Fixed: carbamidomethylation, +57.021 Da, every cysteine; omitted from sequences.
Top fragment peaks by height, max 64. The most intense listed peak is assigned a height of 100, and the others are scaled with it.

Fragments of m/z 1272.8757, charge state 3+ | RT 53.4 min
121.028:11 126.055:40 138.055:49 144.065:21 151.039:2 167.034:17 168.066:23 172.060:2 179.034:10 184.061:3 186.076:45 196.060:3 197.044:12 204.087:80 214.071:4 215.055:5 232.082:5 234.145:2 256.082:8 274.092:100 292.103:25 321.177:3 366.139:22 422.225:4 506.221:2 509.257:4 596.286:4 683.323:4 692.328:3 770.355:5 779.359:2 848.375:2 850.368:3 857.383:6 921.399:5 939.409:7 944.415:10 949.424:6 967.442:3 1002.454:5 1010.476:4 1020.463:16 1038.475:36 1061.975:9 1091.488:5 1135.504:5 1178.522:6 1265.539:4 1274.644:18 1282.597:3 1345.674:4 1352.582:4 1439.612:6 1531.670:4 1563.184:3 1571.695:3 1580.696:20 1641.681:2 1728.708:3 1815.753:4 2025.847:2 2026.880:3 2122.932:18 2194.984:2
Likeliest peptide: VPGTSYSSSTAPPLSSSDSSSSFSSSSSSTSSK + O-linked sugar of composition HexNAc1Hex1NeuAc1 (+656.228 Da) (site open)
Confidence in the match: 90%
Next best: none
Neutral mass: 3815.605 Da
Peak assignments:
- ox HexNAc fragment, 138.055
- ox HexNAc fragment, 144.065
- ox HexNAc-2H2O, 168.066
- ox HexNAc-H2O, 186.076
- ox HexNAc, 204.087
- y2, 234.145
- ox NeuAc-H2O, 274.092
- ox NeuAc, 292.103
- y3, 321.177
- ox HexHexNAc, 366.139
- y4, 422.225
- y5, 509.257
- y6, 596.286
- y7, 683.323
- b7, 692.328
- y8, 770.355
- b8, 779.359
- b9-H2O, 848.375
- y9, 857.383
- y10, 944.415
- b10-H2O, 949.424
- b10, 967.442
- a11, 1010.476
- b11-H2O, 1020.463
- b11, 1038.475
- y22²⁺, 1061.975
- y11, 1091.488
- y12, 1178.522
- y13, 1265.539
- b14, 1345.674
- y14, 1352.582
- y15, 1439.612
- Y0²⁺, 1580.696
- y17, 1641.681
- y18, 1728.708
- y19, 1815.753
- y22, 2122.932

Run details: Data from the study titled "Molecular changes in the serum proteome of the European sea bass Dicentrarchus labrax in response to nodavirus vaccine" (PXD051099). The biological source of the sample is Dicentrarchus labrax. Sample details: material: blood serum. The digestion used trypsin. The mass spectrometer was Orbitrap Exploris 480.